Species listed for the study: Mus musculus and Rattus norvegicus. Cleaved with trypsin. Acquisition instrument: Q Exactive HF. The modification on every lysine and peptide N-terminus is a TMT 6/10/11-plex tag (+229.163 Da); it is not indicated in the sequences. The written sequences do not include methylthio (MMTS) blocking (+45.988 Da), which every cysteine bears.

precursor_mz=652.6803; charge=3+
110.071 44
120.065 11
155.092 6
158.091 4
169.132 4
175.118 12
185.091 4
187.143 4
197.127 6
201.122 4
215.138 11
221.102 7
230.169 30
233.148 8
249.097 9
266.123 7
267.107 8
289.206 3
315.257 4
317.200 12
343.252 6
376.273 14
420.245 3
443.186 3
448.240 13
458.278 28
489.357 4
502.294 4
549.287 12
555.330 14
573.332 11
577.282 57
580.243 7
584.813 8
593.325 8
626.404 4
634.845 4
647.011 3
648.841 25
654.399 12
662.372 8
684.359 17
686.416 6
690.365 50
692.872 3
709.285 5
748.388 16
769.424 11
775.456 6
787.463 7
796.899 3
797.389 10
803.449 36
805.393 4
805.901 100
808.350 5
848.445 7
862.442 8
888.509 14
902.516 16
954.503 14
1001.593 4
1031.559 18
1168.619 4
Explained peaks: y1 +T at 120.07, y2 +L at 233.15, b1 +S at 317.20, b2 +M at 448.24, b3 +E at 577.28, b4 +L at 690.37, b5 +L at 803.45, b6 +V at 902.52, b7 +E at 1031.56, b8 +H at 1168.62, b8++ at 584.81, b9++ +Q at 648.84, b10++ +A at 684.36, b11++ +Q at 748.39, b12++ +D at 805.90, b13++ +I at 862.44, y2-H2O at 215.14, b12-H2O++ at 796.90, b12-NH3++ at 797.39, a1 at 289.21, a2 at 420.25, a3 at 549.29, a4 at 662.37, a5 at 775.46, int EH-H2O at 249.10, int HQ at 266.12, int EH at 267.11, int QAQD at 443.19, immonium H at 110.07, intact tag at 230.17
Interpretation: SMELLVEHQAQDILT
Match probability: 0.99
PTMs: only the fixed ones; Mass error: -2.3 ppm; Backbone bonds with an ion: 14 of 14; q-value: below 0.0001; Protein match: 26S proteasome non-ATPase regulatory subunit 13 (Psmd13, B0BN93); Protein's organism: Rattus norvegicus; Measured neutral mass: 1955.019 Da; Residues whose order the peaks leave open: none